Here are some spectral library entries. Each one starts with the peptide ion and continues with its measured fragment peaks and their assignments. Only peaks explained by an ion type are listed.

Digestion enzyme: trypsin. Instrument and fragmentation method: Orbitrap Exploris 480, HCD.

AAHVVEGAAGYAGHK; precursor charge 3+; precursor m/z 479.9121
101.071 11 int(GA-CO)
102.055 18 E immonium
110.071 25 H immonium
115.086 10 a2
129.066 13 int(GA)
129.102 25 y1-H2O
136.076 51 Y immonium
147.113 9 y1
195.089 7 int(GH)
266.123 8 int(AGH)
280.140 28 b3
284.171 13 y2
288.150 15 y5++
316.661 27 y6++
332.674 8 b7++
341.193 18 y3
352.179 34 y7++
368.196 8 b8++
379.207 26 b4
412.230 48 y4
432.554 8 y13+++
471.725 7 y10-H2O++
478.278 18 b5
575.292 31 y5
607.318 13 b6
632.314 100 y6
664.341 54 b7
703.351 50 y7
707.380 9 a8
735.378 65 b8
831.408 11 y9
863.435 13 b10
Estimated confidence: almost certain